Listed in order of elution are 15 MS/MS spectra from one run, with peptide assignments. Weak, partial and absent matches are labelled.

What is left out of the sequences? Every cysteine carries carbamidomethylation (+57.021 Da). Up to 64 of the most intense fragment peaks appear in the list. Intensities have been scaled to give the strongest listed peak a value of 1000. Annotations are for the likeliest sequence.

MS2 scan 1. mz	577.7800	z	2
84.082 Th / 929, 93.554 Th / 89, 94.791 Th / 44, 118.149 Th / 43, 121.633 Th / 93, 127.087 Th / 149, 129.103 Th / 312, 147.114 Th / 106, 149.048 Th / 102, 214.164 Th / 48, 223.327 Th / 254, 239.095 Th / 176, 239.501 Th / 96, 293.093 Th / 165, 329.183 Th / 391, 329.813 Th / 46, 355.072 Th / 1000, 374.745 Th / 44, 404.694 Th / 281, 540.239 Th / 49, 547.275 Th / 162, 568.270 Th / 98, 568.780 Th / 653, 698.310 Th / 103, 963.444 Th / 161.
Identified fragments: none made
Matches: unassigned

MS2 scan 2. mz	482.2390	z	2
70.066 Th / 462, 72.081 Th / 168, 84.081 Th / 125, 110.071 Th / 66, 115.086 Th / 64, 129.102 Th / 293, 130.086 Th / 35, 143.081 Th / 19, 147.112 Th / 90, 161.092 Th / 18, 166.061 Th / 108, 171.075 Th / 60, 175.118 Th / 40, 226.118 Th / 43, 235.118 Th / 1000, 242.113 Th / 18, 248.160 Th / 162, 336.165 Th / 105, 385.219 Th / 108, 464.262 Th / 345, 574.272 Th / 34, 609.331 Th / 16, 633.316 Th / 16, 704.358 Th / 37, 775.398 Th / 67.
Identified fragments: none made
Matches: not identified

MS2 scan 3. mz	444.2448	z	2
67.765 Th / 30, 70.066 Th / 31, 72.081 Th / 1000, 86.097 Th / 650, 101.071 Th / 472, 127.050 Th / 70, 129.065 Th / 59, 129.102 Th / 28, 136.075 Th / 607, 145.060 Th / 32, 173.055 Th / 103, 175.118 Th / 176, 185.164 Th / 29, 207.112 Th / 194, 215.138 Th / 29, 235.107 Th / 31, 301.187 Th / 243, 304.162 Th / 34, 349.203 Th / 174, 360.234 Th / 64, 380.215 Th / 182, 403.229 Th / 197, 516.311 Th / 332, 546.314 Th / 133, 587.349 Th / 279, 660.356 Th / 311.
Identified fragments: y3 360.234; y4 546.314; y5 660.356; y6^2 380.215; b2 129.065; y1-18 129.102; a2 101.071; imm(V) 72.081
Matches:
- GAVNWGRK, very likely
Chemical formula: C39H62N14O10
Mass error: -2.6 ppm
Organism: Pseudomonas putida
Order not fixed by the main ion series: G1-A2, G6-K8

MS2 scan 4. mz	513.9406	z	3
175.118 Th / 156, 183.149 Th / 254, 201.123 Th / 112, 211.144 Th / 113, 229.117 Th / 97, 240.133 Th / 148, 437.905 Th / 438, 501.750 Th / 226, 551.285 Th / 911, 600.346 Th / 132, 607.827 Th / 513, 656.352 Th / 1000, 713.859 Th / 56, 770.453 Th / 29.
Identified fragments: y1 175.118; y8^2 501.750; y9^2 551.285; y10^2 607.827; y11^2 656.352; y11^3 437.905; y12^2 713.859; b2 229.117; a2 201.123; int. PL-28 183.149; int. PL 211.144
Matches:
- IDPLVGREQEVER, near certain
Chemical formula: C65H110N20O23
Mass error: -3.4 ppm
Organism: Pseudomonas putida
Order not fixed by the main ion series: G6-E12

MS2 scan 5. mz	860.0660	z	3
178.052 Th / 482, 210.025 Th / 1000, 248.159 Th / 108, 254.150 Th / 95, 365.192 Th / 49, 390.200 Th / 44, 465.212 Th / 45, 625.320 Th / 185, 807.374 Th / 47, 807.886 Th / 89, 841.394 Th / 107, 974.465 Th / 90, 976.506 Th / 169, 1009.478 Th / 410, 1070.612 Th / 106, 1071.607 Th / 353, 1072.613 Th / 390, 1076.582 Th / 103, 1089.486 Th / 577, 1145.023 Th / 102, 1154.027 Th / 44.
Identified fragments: none made
Matches: no confident match

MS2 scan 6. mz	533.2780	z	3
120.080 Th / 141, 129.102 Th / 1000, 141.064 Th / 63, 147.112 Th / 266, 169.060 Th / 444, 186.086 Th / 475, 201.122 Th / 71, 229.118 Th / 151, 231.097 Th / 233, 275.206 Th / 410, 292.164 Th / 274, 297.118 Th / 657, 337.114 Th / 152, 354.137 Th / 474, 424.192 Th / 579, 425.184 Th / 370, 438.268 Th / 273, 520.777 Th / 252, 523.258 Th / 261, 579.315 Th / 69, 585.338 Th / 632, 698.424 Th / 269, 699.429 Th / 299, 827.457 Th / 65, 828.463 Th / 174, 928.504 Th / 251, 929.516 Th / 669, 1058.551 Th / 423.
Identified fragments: none made
Matches: unknown

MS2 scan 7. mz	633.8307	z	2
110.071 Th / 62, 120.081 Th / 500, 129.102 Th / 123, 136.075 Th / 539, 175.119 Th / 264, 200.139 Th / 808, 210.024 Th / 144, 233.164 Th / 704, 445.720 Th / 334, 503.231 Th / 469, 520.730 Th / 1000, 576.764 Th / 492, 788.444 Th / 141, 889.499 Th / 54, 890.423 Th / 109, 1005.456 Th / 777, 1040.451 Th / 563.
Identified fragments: none made
Matches: unidentified

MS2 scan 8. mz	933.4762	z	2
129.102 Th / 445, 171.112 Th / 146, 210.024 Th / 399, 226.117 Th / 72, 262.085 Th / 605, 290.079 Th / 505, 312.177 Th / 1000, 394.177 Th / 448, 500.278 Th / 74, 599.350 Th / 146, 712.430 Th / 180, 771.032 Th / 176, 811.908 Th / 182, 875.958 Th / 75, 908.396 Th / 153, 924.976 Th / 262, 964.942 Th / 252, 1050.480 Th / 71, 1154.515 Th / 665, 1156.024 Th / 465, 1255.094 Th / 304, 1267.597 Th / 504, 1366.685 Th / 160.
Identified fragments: y10 1154.515; y11 1267.597; y12 1366.685; y14^2 811.908; y15^2 875.958; b4 500.278; b5 599.350; b6 712.430; y1-18 129.102; b2-18 226.117
Matches:
- DKKQVIGDEISDDYIK, very likely
Chemical formula: C81H132N20O30
Mass error: -2.1 ppm
Organism: Pseudomonas putida
Order not fixed by the main ion series: K3-Q4, G7-K16

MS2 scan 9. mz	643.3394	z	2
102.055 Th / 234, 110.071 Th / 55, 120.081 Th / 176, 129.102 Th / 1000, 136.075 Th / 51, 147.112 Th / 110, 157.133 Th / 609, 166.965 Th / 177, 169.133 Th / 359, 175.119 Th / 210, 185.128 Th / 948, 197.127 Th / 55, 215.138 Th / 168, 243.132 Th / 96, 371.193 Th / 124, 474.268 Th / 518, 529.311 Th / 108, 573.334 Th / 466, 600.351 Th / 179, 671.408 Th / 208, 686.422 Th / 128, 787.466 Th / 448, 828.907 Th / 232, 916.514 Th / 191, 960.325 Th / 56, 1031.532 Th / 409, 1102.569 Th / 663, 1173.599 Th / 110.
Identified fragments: none made
Matches: none found

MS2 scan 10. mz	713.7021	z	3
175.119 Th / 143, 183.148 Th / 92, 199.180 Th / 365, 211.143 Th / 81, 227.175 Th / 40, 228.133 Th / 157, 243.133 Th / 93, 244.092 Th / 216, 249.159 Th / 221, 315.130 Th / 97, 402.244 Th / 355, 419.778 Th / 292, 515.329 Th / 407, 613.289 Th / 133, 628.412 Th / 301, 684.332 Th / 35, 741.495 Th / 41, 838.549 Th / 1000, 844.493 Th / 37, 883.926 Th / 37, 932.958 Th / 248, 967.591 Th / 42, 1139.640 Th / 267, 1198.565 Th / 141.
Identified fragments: none made
Matches: no confident match
A peptide near this m/z would explain some peaks: VQADQAADQAGDEPLLIVQR (3+), giving y1 175.119; b2 228.133; y3 402.244; y4 515.329; b6 613.289; y5 628.412; b7 684.332; y6 741.495; y7 838.549; y8 967.591; y10 1139.640

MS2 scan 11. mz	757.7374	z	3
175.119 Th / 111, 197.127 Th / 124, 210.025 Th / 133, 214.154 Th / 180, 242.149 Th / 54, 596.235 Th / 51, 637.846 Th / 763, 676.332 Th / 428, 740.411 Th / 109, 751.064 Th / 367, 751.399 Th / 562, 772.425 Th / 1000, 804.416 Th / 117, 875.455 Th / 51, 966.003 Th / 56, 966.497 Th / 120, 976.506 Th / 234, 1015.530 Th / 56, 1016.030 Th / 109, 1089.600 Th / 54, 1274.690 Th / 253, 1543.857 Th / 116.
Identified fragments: y1 175.119; y5 676.332; y10 1274.690; y10^2 637.846; y16^2 966.003; y17^2 1015.530; b2 242.149; b7-18 751.399; b17-18^2 966.497; a2 214.154; y17^2+i 1016.030
Matches:
- QLVEEGLVEPPKYLPEQFR, very likely
Chemical formula: C105H163N25O31
Mass error: -1.9 ppm
Organism: Pseudomonas putida
Order not fixed by the main ion series: Q1-L2, E4-E9, P10-L14, P15-F18

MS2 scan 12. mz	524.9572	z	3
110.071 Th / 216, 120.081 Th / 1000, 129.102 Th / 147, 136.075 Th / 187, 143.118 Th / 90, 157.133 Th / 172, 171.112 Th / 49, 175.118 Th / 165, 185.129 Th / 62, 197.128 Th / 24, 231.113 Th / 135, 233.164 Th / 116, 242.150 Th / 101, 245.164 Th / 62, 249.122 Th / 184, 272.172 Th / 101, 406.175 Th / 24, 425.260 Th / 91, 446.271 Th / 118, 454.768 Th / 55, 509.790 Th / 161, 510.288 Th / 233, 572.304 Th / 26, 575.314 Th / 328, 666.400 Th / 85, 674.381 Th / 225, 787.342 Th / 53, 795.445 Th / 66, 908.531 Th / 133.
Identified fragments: y1 175.118; y3 425.260; y5 666.400; y6 795.445; y7 908.531; y7^2 454.768; y8-18^2 509.790; y8-17^2 510.288; b3-18 406.175; a2 249.122; int. LQ 242.150; imm(H) 110.071; imm(F) 120.081
Matches:
- EFFLQLEQLHLR, very likely
Chemical formula: C74H113N19O19
Mass error: +2.4 ppm
Organism: Pseudomonas putida
Order not fixed by the main ion series: E1-Q5, Q8-L9, H10-L11

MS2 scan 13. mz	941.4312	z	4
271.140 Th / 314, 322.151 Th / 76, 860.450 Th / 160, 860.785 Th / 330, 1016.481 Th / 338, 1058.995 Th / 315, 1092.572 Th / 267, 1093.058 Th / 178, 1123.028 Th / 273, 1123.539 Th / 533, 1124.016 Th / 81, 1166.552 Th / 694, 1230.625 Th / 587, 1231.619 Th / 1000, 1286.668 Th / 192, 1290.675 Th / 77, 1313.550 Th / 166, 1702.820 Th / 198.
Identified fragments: none made
Matches: no confident match

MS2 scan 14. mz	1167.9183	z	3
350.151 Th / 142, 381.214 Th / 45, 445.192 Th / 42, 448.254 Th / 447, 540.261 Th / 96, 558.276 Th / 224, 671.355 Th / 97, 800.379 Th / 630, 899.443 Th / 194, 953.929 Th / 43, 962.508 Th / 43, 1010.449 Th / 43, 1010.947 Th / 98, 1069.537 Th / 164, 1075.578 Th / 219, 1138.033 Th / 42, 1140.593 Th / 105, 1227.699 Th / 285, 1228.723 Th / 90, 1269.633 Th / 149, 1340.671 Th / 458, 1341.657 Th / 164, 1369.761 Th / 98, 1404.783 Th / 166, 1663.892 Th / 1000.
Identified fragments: y4 448.254; y11 1227.699; y13 1369.761; b2 350.151; b16^2 953.929; b17^2 1010.449; b20^2 1138.033; b17^2+i 1010.947
Matches:
- YWLGKVEDENAGHDYELIAAPLEVELVPGFK, toss-up

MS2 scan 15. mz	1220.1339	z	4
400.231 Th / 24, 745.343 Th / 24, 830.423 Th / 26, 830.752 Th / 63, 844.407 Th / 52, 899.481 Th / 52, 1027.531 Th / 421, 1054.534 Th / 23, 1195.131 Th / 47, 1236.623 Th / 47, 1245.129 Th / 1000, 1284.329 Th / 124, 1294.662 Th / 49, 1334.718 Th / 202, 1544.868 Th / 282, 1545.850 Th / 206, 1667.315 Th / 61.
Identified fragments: none made
Matches: no peptide assigned

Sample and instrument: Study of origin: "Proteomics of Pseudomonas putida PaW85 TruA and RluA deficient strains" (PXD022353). Organism of origin: Pseudomonas putida KT2440. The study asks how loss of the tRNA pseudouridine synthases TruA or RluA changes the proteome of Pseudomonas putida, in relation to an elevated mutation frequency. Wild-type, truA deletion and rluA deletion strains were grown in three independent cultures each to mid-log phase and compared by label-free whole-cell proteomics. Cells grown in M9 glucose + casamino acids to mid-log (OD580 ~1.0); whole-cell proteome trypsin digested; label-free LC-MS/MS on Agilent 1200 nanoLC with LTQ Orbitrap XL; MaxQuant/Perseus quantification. Sample conditions: strain: PaW85 (KT2440 isogenic); material: whole cells; genotype: rluA deletion; medium: M9 glucose + casamino acids; time: mid-log phase. The proteins had been digested by trypsin. Instrument of acquisition: LTQ Orbitrap XL.